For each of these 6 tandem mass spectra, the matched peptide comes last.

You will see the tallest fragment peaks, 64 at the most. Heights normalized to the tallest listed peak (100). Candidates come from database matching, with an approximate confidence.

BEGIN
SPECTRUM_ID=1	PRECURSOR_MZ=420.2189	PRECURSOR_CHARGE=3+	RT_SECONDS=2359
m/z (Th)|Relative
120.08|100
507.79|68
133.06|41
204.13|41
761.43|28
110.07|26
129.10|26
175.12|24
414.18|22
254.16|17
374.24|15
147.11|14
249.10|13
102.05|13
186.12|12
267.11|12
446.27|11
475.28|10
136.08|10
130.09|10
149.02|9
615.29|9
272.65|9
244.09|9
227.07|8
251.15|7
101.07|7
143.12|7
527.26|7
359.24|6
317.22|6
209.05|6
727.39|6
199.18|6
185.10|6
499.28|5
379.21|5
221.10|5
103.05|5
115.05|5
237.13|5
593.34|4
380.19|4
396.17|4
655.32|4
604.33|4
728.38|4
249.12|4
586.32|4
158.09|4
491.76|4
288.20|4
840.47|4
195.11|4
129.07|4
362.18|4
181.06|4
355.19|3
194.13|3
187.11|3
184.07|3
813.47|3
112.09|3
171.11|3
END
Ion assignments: 147.11 = y_1 +K, 204.13 = y_2 +G, 317.22 = y_3 +I, 374.24 = y_4 +G, 475.28 = y_5 +T, 604.33 = y_6 +E, 491.76 = y_9++ +HLQ, 414.18 = b_3 +FEH, 527.26 = b_4 +L, 655.32 = b_5 +Q, 129.10 = y_1-H2O, 130.09 = y_1-NH3, 186.12 = y_2-H2O, 187.11 = y_2-NH3, 586.32 = y_6-H2O, 396.17 = b_3-H2O, 249.12 = a_2, 362.18 = internal EHL-H2O, 379.21 = internal HLQ, 380.19 = internal EHL, 101.07 = imm(Q), 102.05 = imm(E), 110.07 = imm(H), 120.08 = imm(F)
Peptide call: FEHLQETGIGK - almost certain
Elemental formula: C56H87N15O18
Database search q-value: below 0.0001
Species: Drosophila melanogaster

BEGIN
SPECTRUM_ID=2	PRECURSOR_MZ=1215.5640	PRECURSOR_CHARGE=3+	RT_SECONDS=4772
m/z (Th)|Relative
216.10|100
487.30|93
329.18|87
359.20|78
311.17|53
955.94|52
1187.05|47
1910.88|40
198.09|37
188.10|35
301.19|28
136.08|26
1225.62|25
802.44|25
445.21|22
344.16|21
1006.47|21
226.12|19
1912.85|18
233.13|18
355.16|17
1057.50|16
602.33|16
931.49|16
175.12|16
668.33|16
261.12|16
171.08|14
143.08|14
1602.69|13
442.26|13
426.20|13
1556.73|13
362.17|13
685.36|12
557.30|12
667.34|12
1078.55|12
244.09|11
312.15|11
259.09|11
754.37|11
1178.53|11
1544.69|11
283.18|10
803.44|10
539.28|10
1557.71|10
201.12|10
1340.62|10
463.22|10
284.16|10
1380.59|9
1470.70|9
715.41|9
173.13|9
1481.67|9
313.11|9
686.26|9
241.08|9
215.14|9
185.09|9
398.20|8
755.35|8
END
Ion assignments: 175.12 = y_1 +R, 359.20 = y_3 +PS, 487.30 = y_4 +K, 602.33 = y_5 +D, 715.41 = y_6 +L, 802.44 = y_7 +S, 931.49 = y_8 +E, 1078.55 = y_9 +F, 1225.62 = y_10 +F, 1556.73 = y_13 +SED, 1910.88 = y_16 +PQE, 955.94 = y_16++, 1006.47 = y_17++ +T, 1187.05 = y_20++ +PYT, 1380.59 = y_23++ +EEE, 1544.69 = y_27++, 216.10 = b_2 +NT, 329.18 = b_3 +L, 442.26 = b_4 +L, 557.30 = b_5 +D, 685.36 = b_7 +GA, 1178.53 = y_20-NH3++, 198.09 = b_2-H2O, 311.17 = b_3-H2O, 312.15 = b_3-NH3, 539.28 = b_5-H2O, 667.34 = b_7-H2O, 668.33 = b_7-NH3, 754.37 = b_8-H2O, 755.35 = b_8-NH3, 188.10 = a_2, 301.19 = a_3, 173.13 = internal SI-CO, 185.09 = internal PS, 201.12 = internal SI, 215.14 = internal TL, 226.12 = internal PQ, 233.13 = internal PY-CO, 241.08 = internal EE-H2O, 244.09 = internal DGA, 259.09 = internal EE, 261.12 = internal PY, 344.16 = internal PYT-H2O, 355.16 = internal PQE, 362.17 = internal PYT, 463.22 = internal PYTT, 686.26 = internal PQESED, 136.08 = imm(Y)
Peptide call: NTLLDGASIEEEPYTTPQESEDFFESLDKPSR - almost certain
Elemental formula: C158H238N38O61
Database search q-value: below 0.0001
Species: Drosophila melanogaster

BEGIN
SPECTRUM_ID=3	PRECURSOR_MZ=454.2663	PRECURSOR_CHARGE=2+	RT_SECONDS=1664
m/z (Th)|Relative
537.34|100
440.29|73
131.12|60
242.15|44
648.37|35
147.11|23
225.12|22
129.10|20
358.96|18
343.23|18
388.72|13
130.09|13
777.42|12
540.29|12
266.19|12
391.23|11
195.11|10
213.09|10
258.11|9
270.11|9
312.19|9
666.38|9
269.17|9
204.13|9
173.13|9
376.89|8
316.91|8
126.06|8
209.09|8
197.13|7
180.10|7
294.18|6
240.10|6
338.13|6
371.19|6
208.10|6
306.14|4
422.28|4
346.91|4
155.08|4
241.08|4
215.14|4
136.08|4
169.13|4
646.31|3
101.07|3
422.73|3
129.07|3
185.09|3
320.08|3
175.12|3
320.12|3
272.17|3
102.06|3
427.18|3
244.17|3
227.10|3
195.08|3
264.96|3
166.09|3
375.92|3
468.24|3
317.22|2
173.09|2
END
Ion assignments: 147.11 = y_1 +K, 343.23 = y_3 +PV, 440.29 = y_4 +P, 537.34 = y_5 +P, 269.17 = y_5++, 666.38 = y_6 +E, 242.15 = b_2 +LQ, 371.19 = b_3 +E, 468.24 = b_4 +P, 129.10 = y_1-H2O, 130.09 = y_1-NH3, 422.28 = y_4-H2O, 648.37 = y_6-H2O, 777.42 = y_7-NH3, 388.72 = y_7-H2O++, 225.12 = b_2-NH3, 169.13 = internal PV-CO, 195.11 = internal PP, 197.13 = internal PV, 209.09 = internal EP-H2O, 227.10 = internal EP, 240.10 = internal QE-H2O, 258.11 = internal QE, 294.18 = internal PPV, 391.23 = internal PPPV, 101.07 = imm(Q), 102.06 = imm(E)
Peptide call: LQEPPPVK - almost certain
Elemental formula: C42H70N10O12
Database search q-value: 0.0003
Species: Drosophila melanogaster

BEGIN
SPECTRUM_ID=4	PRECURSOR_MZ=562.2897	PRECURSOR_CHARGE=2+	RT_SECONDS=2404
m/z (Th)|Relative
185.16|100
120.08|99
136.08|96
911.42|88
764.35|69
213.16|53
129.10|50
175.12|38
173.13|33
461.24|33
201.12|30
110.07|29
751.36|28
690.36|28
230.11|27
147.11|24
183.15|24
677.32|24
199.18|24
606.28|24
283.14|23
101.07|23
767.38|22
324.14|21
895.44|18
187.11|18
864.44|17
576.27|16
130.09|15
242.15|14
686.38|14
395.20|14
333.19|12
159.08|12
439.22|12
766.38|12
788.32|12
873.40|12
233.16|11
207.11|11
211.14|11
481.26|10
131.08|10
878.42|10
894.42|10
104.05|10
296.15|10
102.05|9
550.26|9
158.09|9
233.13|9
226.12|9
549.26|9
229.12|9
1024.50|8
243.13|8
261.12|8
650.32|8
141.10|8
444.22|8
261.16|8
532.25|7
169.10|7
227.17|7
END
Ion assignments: 175.12 = y_1 +R, 333.19 = y_3 +TG, 461.24 = y_4 +Q, 576.27 = y_5 +D, 677.32 = y_6 +T, 764.35 = y_7 +S, 911.42 = y_8 +F, 1024.50 = y_9 +L, 213.16 = b_2 +VL, 158.09 = y_1-NH3, 444.22 = y_4-NH3, 185.16 = a_2, 101.07 = imm(Q), 120.08 = imm(F)
Peptide call: VLFSTDQTGR - almost certain
Elemental formula: C48H78N14O17
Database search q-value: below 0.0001
Species: Drosophila melanogaster

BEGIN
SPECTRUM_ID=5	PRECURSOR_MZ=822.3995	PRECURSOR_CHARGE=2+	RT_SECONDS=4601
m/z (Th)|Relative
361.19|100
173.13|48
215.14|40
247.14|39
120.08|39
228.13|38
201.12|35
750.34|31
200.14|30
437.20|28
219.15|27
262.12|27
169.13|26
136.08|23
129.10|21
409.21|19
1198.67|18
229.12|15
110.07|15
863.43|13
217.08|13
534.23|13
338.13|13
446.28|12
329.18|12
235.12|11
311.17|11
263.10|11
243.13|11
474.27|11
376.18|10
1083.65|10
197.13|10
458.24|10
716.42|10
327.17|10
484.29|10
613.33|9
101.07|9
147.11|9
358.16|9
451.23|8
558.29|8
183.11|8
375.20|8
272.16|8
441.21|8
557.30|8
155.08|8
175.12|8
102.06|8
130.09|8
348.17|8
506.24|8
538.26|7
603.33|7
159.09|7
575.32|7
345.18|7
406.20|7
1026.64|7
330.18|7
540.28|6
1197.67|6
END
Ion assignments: 451.23 = y_4, 538.26 = y_5 +S, 750.34 = y_7 +PD, 863.43 = y_8 +L, 263.10 = b_2 +FD, 376.18 = b_3 +L, 102.06 = y_1-H2O, 110.07 = imm(H), 120.08 = imm(F), 136.08 = imm(Y)
Peptide call: FDLEYILPDSPHPT - highly likely
Elemental formula: C77H110N16O24
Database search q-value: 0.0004
Species: Drosophila melanogaster

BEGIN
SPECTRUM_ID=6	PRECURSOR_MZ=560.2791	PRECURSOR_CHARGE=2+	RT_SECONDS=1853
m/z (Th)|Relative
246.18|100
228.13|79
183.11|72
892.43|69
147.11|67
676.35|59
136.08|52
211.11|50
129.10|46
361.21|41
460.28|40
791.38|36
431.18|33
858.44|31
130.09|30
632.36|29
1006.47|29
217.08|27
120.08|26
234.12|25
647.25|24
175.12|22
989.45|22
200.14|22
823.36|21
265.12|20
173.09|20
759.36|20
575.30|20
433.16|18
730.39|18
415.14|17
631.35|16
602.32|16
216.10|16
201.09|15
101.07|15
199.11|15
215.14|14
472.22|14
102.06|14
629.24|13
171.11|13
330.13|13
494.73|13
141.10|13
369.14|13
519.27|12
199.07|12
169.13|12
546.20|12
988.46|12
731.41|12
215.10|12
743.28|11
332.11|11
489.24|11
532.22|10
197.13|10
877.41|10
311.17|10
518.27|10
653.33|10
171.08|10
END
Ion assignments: 147.11 = y_1 +K, 246.18 = y_2 +V, 361.21 = y_3 +D, 460.28 = y_4 +V, 575.30 = y_5 +D, 676.35 = y_6 +T, 791.38 = y_7 +D, 892.43 = y_8 +T, 1006.47 = y_9 +N, 228.13 = b_2 +LN, 759.36 = b_7, 129.10 = y_1-H2O, 130.09 = y_1-NH3, 988.46 = y_9-H2O, 989.45 = y_9-NH3, 494.73 = y_9-H2O++, 211.11 = b_2-NH3, 311.17 = b_3-H2O, 200.14 = a_2, 199.07 = internal TD-H2O, 215.10 = internal DV, 216.10 = internal NT, 217.08 = internal TD, 330.13 = internal DVD, 332.11 = internal DTD, 431.18 = internal DTDV, 433.16 = internal TDTD
Peptide call: LNTDTDVDVK - almost certain
Elemental formula: C46H78N12O20
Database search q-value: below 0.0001
Species: Drosophila melanogaster

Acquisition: Source species: Drosophila melanogaster. The sample was digested using trypsin. Note that the data were acquired on Q Exactive with HCD fragmentation.